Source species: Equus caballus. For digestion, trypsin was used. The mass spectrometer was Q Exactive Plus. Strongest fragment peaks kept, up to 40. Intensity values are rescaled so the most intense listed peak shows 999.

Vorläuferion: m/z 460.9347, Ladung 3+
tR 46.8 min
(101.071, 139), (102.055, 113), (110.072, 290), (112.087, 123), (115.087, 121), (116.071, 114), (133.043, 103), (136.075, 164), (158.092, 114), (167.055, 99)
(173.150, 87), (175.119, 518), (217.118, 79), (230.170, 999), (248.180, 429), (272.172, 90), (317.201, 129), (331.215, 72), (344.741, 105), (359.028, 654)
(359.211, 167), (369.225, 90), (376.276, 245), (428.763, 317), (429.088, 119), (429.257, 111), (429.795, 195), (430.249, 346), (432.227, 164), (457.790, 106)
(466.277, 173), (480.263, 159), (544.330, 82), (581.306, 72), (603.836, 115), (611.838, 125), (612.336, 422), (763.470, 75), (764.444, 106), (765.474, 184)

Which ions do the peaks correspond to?
175.119 (y1 +R); 331.215 (b1 +(+229.16)-T); 344.741 (b2^2+ +K(+229.16)); 457.790 (b4^2+ +PE); 603.836 (b6^2+ +YE); 158.092 (y1-NH3); 102.055 (immonium E); 112.087 (immonium R-NH3); 136.075 (immonium Y); 230.170 (whole tag)

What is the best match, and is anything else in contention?
1. (+229.16)-TK(+229.16)PEYER (0.95)

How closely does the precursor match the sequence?
The deviation from the calculated m/z of 460.9344 is +0.6 ppm.